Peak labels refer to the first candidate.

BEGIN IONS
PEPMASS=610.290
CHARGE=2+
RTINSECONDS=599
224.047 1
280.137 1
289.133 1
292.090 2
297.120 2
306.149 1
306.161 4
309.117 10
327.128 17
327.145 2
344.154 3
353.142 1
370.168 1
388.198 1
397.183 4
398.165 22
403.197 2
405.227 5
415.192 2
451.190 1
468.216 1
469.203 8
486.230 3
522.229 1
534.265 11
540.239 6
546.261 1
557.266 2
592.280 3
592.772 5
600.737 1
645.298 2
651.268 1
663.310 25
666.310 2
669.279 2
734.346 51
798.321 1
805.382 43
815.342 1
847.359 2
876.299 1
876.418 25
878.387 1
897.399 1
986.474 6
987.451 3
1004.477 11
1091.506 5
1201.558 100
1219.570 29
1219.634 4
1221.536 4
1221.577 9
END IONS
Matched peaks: 306.161 -> y2, 405.227 -> y3, 534.265 -> y4, 663.310 -> y5, 734.346 -> y6, 805.382 -> y7, 403.197 -> y7++, 876.418 -> y8, 1004.477 -> y9, 1091.506 -> y10, 546.261 -> y10++, 344.154 -> b3, 415.192 -> b4, 486.230 -> b5, 557.266 -> b6, 815.342 -> b8, 289.133 -> y2-NH3, 388.198 -> y3-NH3, 645.298 -> y5-H2O, 986.474 -> y9-H2O, 987.451 -> y9-NH3, 327.128 -> b3-NH3, 397.183 -> b4-H2O, 398.165 -> b4-NH3, 468.216 -> b5-H2O, 469.203 -> b5-NH3, 540.239 -> b6-NH3, 669.279 -> b7-NH3, 798.321 -> b8-NH3, 897.399 -> b9-NH3, 1219.570 -> prec
Proposed sequence: QSQAAAEEVMR, 0.99
Mods: none; Formula: C48H82N16O19S; Calculated mass: 1218.5663 Da; Cleavages seen: 9 of 10; Protein's organism: Akkermansia muciniphila; Precursor neutral mass: 1218.565 Da; Residues whose order the peaks leave open: M10-R11

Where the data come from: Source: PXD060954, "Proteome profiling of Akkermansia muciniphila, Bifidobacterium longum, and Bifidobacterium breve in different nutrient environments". Species sampled: Akkermansia muciniphila ATCC BAA-835. Conditions of this sample: strain: ATCC BAA-835; treatment: monoculture; medium: BHI base medium; material: cell pellet; time: 24 h. Protein cleavage by trypsin. Mass spectrometer: timsTOF Pro.